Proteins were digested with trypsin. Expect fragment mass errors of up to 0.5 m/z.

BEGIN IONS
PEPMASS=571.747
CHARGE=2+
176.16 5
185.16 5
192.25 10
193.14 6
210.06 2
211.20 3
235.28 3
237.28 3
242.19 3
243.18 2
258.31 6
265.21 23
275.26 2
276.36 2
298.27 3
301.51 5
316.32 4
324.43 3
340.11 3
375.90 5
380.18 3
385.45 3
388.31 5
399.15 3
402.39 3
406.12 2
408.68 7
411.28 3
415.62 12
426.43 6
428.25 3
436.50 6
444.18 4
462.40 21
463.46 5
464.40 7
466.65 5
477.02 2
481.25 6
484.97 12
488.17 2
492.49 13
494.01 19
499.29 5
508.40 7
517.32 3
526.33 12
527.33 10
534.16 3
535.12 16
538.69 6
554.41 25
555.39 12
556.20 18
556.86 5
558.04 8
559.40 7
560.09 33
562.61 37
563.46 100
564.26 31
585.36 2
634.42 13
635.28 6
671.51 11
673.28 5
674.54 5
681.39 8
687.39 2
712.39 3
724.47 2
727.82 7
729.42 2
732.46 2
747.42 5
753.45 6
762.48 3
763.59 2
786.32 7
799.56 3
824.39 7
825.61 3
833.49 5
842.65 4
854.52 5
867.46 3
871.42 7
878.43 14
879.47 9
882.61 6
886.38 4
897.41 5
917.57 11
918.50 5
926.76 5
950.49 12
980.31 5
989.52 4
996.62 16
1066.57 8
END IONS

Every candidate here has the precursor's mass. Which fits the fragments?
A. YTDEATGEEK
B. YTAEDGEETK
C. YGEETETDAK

YTDEATGEEK (A). b and y ions matched to peaks: 11 for A, 5 for B and 2 for C.

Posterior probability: 0.99
Assignments:
237.28: a_2
265.21: b_2
380.18: b_3
388.31: y_3-17
462.40: y_4
463.46: y_4 isotope
481.25: a_4
562.61: precursor-18^2+
634.42: y_6
635.28: y_6 isotope
681.39: b_6
867.46: b_8
878.43: y_8
879.47: y_8 isotope
996.62: b_9